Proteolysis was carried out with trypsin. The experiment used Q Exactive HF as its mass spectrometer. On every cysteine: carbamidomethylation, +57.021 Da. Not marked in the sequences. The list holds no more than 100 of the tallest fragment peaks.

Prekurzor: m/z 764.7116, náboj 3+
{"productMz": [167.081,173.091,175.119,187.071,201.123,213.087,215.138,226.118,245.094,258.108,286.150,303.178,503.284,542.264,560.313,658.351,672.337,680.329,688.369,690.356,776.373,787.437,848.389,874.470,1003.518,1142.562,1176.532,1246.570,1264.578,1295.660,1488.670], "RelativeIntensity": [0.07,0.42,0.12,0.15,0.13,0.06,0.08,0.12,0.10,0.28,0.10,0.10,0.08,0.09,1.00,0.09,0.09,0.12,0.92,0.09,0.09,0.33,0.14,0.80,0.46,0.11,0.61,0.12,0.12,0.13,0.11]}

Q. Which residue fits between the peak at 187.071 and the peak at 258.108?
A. Observed 71.037, residue mass 71.037, matched to alanine (A).

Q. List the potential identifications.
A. ADAAGRFPSTSDLESVQGSIQR, 99%

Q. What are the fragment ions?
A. 560.313 -> y_5, 688.369 -> y_6, 874.470 -> y_8, 1176.532 -> b_12, 1003.518 -> y_9, 787.437 -> y_7, 258.108 -> b_3, 187.071 -> b_2, 201.123 -> internal SI, 175.119 -> y_1, 1488.670 -> b_15-NH3, 286.150 -> y_2-NH3, 303.178 -> y_2, 542.264 -> b_6, 503.284 -> y_4

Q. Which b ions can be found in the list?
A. b2, b3, b6 and b12.